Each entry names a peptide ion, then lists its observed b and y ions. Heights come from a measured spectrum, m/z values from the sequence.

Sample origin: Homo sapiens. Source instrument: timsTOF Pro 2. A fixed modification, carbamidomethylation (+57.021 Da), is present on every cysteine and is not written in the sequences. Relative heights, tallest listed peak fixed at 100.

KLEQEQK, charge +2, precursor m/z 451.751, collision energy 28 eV
> 275.1714;60 y(2)
> 404.2140;100 y(3)
> 532.2726;42 y(4)
> 628.3301;87 b(5)
> 661.3151;87 y(5)
> 774.3992;69 y(6)

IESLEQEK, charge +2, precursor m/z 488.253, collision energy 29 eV
> 330.1660;12 b(3)
> 404.2140;50 y(3)
> 533.2566;10 y(4)
> 646.3406;41 y(5)
> 733.3727;100 y(6)
> 862.4153;44 y(7)

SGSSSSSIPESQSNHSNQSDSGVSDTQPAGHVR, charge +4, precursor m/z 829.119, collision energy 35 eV
> 433.2356;100 y(8) 2+
> 493.1889;48 b(6)
> 636.3576;52 y(6)
> 693.3050;92 b(8)
> 764.4162;18 y(7)
> 780.3320;37 b(16) 2+
> 1166.5913;82 y(11)

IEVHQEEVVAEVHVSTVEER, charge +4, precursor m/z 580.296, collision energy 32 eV
> 243.1339;54 b(2)
> 304.1616;44 y(2)
> 304.1635;24 b(5) 2+
> 342.2024;29 b(3)
> 368.6848;50 b(6) 2+
> 410.2140;43 y(7) 2+
> 433.2041;77 y(3)
> 433.2061;32 b(7) 2+
> 478.7434;30 y(8) 2+
> 479.2613;11 b(4)
> 482.7404;24 b(8) 2+
> 528.2776;87 y(9) 2+
> 532.2725;48 y(4)
> 532.2745;38 b(9) 2+
> 592.7990;61 y(10) 2+
> 607.3198;41 b(5)
> 628.3175;95 y(11) 2+
> 633.3203;41 y(5)
> 677.8517;64 y(12) 2+
> 720.3522;100 y(6)
> 727.3859;26 y(13) 2+
> 736.3624;33 b(6)
> 819.4207;97 y(7)
> 856.4285;10 y(15) 2+
> 865.4050;22 b(7)
> 893.9521;20 b(16) 2+
> 920.4578;41 y(16) 2+
> 956.4796;25 y(8)
> 964.4734;43 b(8)
> 1055.5480;11 y(9)

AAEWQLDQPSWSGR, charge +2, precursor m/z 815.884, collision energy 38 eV
> 232.1404;24 y(2)
> 272.1241;36 b(3)
> 319.1725;58 y(3)
> 458.2034;36 b(4)
> 505.2518;35 y(4)
> 586.2620;46 b(5)
> 592.2838;14 y(5)
> 689.3365;100 y(6)
> 699.3461;26 b(6)
> 814.3730;23 b(7)
> 817.3951;36 y(7)
> 932.4221;30 y(8)
> 942.4316;18 b(8)
> 1045.5061;51 y(9)
> 1173.5647;5 y(10)
> 1359.6440;5 y(11)

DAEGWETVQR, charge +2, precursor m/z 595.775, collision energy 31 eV
> 303.1775;99 y(2)
> 373.1354;52 b(4)
> 402.2459;27 y(3)
> 503.2936;78 y(4)
> 632.3362;100 y(5)
> 818.4155;58 y(6)
> 875.4370;57 y(7)
> 1004.4796;24 y(8)
> 1016.4319;30 b(9)

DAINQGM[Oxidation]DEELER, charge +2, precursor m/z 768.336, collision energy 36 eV
> 300.1554;93 b(3)
> 304.1616;52 y(2)
> 414.1983;70 b(4)
> 417.2456;42 y(3)
> 542.2569;83 b(5)
> 546.2882;73 y(4)
> 599.2784;72 b(6)
> 675.3308;67 y(5)
> 790.3577;18 y(6)
> 861.3407;100 b(8)
> 937.3931;18 y(7)
> 990.3833;53 b(9)
> 994.4146;18 y(8)
> 1122.4731;37 y(9)
> 1236.5161;62 y(10)

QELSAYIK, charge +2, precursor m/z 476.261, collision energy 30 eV
> 260.1969;100 y(2)
> 423.2602;43 y(3)
> 494.2973;39 y(4)
> 529.2617;61 b(5)
> 581.3293;46 y(5)
> 692.3250;18 b(6)
> 694.4134;27 y(6)
> 823.4560;38 y(7)

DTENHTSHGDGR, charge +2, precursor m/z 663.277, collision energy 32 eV
> 346.1245;100 b(3)
> 404.1888;63 y(4)
> 541.2477;74 y(5)
> 597.2263;44 b(5)
> 628.2798;39 y(6)
> 729.3275;40 y(7)
> 785.3060;69 b(7)
> 866.3864;35 y(8)
> 1094.4133;16 b(10)

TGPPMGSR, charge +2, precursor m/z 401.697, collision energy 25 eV
> 262.1510;9 y(2)
> 319.1725;8 y(3)
> 450.2129;29 y(4)
> 547.2657;100 y(5)
> 644.3185;19 y(6)
> 701.3399;13 y(7)

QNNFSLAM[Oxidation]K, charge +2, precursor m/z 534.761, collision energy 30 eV
> 243.1088;40 b(2)
> 294.1482;46 y(2)
> 365.1853;39 y(3)
> 478.2694;55 y(4)
> 565.3014;100 y(5)
> 712.3698;28 y(6)
> 775.3734;19 b(7)
> 826.4128;42 y(7)
> 922.4088;10 b(8)
> 940.4557;36 y(8)